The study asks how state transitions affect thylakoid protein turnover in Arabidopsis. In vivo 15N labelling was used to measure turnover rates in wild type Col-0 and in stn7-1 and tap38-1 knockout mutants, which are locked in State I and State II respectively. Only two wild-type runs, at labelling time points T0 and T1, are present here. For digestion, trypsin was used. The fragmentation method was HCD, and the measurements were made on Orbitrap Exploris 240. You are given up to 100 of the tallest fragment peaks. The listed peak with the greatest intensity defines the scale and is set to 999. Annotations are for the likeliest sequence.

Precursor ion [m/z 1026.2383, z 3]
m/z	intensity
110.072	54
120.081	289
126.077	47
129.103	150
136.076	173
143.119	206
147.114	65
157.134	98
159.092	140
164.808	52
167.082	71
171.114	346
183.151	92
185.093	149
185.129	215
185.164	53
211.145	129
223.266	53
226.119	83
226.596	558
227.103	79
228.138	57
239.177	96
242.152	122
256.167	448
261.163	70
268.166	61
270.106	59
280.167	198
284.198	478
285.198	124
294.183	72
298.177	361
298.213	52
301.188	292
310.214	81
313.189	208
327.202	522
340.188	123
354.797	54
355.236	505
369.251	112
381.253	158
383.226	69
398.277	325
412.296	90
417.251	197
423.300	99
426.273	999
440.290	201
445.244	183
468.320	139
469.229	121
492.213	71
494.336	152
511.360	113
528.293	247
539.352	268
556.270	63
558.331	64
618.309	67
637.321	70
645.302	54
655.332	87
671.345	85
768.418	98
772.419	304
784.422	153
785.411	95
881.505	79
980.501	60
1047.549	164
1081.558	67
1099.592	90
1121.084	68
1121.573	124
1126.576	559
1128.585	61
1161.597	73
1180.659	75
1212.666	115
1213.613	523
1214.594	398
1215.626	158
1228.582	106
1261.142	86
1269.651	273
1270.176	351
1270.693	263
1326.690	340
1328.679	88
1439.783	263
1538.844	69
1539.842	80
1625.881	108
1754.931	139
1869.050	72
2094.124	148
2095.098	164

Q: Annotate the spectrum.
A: b5 (426.273), y9 (1126.576), y10 (1213.613), b4 (355.236), b3 (284.198), int(LAA) (256.167), int(LPS) (298.177), b2 (171.114), y11 (1326.690), a5 (398.277), y6 (772.419), immonium F (120.081), y22²⁺ (1269.651), b6 (539.352), y12 (1439.783), y4 (528.293), a2 (143.119), int(LPS-H2O) (280.167), int(PSIF) (445.244), y18²⁺ (1047.549), y1-H2O (129.103), y18 (2094.124), y15 (1754.931), int(PQ[Deamidated]I) (340.188), int(PQ[Deamidated]IE) (469.229), a6 (511.360), int(LAAL) (369.251), y14 (1625.881), y11-NH3²⁺ (655.332), y22-NH3²⁺ (1261.142), int(PSIFPQ[Deamidated]) (671.345), b15 13C (1539.842), y2 (294.183), b15 (1538.844), y19²⁺ (1121.084), y1 (147.114), immonium H (110.072)

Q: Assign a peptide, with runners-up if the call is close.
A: AVLAALPSIFPQ[Deamidated]IESVLLSPQEPFPHFK, probability 95%

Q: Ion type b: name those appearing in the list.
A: b2, b3, b4, b5, b6 and b15.